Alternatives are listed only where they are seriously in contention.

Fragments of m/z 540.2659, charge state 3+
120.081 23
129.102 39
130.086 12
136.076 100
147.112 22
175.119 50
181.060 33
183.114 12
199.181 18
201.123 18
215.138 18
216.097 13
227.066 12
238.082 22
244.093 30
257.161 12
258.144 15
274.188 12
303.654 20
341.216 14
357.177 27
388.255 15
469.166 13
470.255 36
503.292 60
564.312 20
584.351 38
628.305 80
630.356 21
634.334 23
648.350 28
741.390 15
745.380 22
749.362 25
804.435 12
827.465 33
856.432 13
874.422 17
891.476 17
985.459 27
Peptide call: ANGDELQSGVNM[Oxidation]LVR
Assignment confidence: very likely, 90%
Intensity explained: 18%
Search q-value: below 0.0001
Measured neutral mass: 1617.776 Da
Order not fixed by the main ion series: A1-Q7, G9-V10, N11-L13
Matched peaks: y1 (175.119) | y2 (274.188) | y5 (648.350) | y7 (804.435) | y8 (891.476) | y2-17 (257.161) | y5-64 (584.351) | b5-18 (469.166)

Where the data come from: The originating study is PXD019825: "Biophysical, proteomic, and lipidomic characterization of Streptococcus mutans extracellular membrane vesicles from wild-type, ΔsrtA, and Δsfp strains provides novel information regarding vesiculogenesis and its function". The biological source of the sample is Streptococcus mutans serotype C. Conditions of this sample: material: cytoplasmic membrane; medium: Terleckyj defined medium; genotype: wild type. Protease used: trypsin. The instrument was Q Exactive HF.